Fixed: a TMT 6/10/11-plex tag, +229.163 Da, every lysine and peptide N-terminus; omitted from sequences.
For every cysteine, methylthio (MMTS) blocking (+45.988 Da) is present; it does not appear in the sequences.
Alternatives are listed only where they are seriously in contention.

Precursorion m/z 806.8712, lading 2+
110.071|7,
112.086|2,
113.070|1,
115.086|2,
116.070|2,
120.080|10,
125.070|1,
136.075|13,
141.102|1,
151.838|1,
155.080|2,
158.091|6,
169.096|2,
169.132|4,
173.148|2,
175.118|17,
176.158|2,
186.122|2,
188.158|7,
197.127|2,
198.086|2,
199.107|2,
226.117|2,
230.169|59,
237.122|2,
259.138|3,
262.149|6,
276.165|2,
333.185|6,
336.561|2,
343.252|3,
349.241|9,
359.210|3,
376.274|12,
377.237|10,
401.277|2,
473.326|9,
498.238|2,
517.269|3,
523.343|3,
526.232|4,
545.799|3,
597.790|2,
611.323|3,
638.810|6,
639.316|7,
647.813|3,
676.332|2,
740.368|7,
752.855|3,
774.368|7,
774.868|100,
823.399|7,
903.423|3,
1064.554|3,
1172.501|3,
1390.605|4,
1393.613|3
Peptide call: FCLTYEASM[+15.9949]TR [high, 99%]
Theoretical neutral mass: 1611.7298 Da
Error: -1.2 ppm
Intensity explained: 66%
Bond coverage: 7 of 10
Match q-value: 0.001
Labelled peaks: [(112.086, "imm R-NH3"), (120.080, "imm F"), (136.075, "imm Y"), (158.091, "y1-NH3"), (175.118, "y1"), (230.169, "cleaved tag"), (259.138, "y2-NH3"), (276.165, "y2"), (349.241, "a1"), (377.237, "b1"), (498.238, "a2"), (517.269, "y5-CH4SO"), (526.232, "b2"), (611.323, "a3"), (639.316, "b3"), (740.368, "b4"), (774.868, "precursor-CH4SO^2"), (903.423, "b5"), (1172.501, "y10-CH4SO")]

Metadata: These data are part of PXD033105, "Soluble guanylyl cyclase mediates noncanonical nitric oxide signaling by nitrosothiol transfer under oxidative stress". Organisms in this study: Mus musculus and Rattus norvegicus. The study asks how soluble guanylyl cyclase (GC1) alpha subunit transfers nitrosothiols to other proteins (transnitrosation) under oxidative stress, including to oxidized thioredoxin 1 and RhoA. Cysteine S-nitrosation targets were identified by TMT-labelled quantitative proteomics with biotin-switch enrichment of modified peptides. The proteins were cleaved with trypsin. Run on Q Exactive HF.